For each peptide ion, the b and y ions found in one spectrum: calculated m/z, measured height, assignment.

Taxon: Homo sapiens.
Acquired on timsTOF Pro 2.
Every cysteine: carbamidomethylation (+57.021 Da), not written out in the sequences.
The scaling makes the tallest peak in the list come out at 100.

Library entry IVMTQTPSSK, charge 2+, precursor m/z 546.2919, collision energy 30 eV
[213.160,38.9] b2
[234.145,30.3] y2
[418.230,72.2] y4
[445.248,35.5] b4
[519.277,73.1] y5
[647.336,45.7] y6
[748.384,79.1] y7
[858.439,23.9] b8
[879.424,100.0] y8
[945.471,22.2] b9
[978.492,28.6] y9

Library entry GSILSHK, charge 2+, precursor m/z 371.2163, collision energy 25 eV
[258.145,5.8] b3
[284.172,25.2] y2
[371.204,56.3] y3
[484.288,100.0] y4
[595.320,21.7] b6
[597.372,11.8] y5
[684.404,8.5] y6

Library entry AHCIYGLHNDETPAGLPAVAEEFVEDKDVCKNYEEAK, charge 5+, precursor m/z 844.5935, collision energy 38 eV
[347.193,40.9] y3
[369.134,29.6] b3
[476.727,46.3] b8++
[482.218,33.0] b4
[570.771,24.6] y9++
[591.261,29.6] b10++
[628.285,46.3] y10++
[639.298,85.7] y5
[645.281,34.0] b5
[655.783,67.0] b11++
[706.307,35.0] b12++
[753.341,24.6] y6
[754.833,45.3] b13++
[790.352,100.0] b14++
[814.367,47.8] y13++
[815.387,21.2] b7
[818.862,56.2] b15++
[863.901,49.3] y14++
[875.404,61.6] b16++
[881.436,30.1] y7
[923.931,31.5] b17++
[937.435,42.8] y15++
[952.446,31.5] b8
[959.449,32.0] b18++
[1001.957,72.4] y16++
[1008.983,40.9] b19++
[1041.467,18.2] y8
[1044.502,18.7] b20++
[1066.478,51.2] y17++
[1066.489,29.6] b9
[1101.997,33.5] y18++
[1109.023,29.1] b21++
[1151.531,32.0] y19++
[1187.049,16.3] y20++
[1235.576,33.5] y21++
[1310.558,29.6] b11
[1383.657,11.3] y11

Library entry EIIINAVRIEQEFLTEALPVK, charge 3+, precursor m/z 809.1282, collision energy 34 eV
[243.134,32.3] b2
[343.234,63.1] y3
[356.218,30.8] b3
[455.279,54.9] b8++
[456.318,31.3] y4
[469.302,52.3] b4
[509.303,44.6] y9++
[527.355,31.3] y5
[576.343,46.1] b10++
[583.345,5.6] b5
[640.372,19.5] b11++
[654.382,31.8] b6
[656.398,27.7] y6
[702.374,32.3] y12++
[704.893,57.4] b12++
[757.445,70.3] y7
[758.917,37.4] y13++
[778.428,39.5] b13++
[834.970,34.4] b14++
[836.967,40.5] y14++
[870.529,77.4] y8
[886.501,11.8] y15++
[909.552,32.3] b8
[922.020,33.8] y16++
[979.041,100.0] y17++
[985.533,34.9] b17++
[1017.598,57.4] y9
[1035.583,88.7] y18++
[1042.075,33.3] b18++
[1092.125,52.3] y19++
[1146.641,44.6] y10
[1274.699,12.3] y11
[1403.742,37.4] y12
[1408.779,11.3] b12

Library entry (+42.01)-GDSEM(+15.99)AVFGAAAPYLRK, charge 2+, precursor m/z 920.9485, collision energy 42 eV
[302.098,41.7] b3
[431.141,64.6] b4
[578.176,96.5] b5
[649.213,100.0] b6
[676.414,44.4] y5
[747.451,44.4] y6
[748.282,39.6] b7
[818.488,70.1] y7
[889.525,38.2] y8
[895.350,13.2] b8
[946.547,42.4] y9
[952.372,38.2] b9
[1023.409,32.6] b10
[1093.615,43.8] y10
[1192.684,16.7] y11
[1263.721,24.3] y12

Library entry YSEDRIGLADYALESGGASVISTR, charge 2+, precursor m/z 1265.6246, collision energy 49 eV
[575.351,65.5] y5
[651.273,63.2] b5
[733.420,100.0] y7
[934.463,78.2] b8
[1120.527,41.4] b10

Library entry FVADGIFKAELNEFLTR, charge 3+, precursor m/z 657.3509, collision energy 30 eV
[247.144,9.3] b2
[276.167,6.4] y2
[318.181,20.3] b3
[389.251,11.1] y3
[433.208,6.6] b4
[490.230,7.4] b5
[536.319,18.1] y4
[603.314,5.5] b6
[610.835,10.7] y10++
[665.362,13.8] y5
[684.370,29.4] y11++
[717.867,11.6] b13++
[740.912,6.9] y12++
[750.382,3.4] b7
[769.422,23.2] y13++
[779.405,6.5] y6
[826.936,7.7] y14++
[862.454,100.0] y15++
[892.489,11.8] y7
[911.989,11.1] y16++
[1021.531,13.2] y8
[1078.557,2.8] b10
[1092.568,5.3] y9
[1220.663,5.4] y10
[1367.732,2.1] y11

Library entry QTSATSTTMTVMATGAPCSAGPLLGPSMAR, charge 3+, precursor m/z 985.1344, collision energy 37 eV
[489.230,90.6] b5
[561.281,97.9] y5
[618.303,91.7] y6
[707.352,22.9] y14++
[731.387,63.5] y7
[742.871,55.2] y15++
[778.358,36.5] b8
[998.545,52.1] y10
[1109.514,29.2] b11
[1240.555,61.5] b12
[1413.698,100.0] y14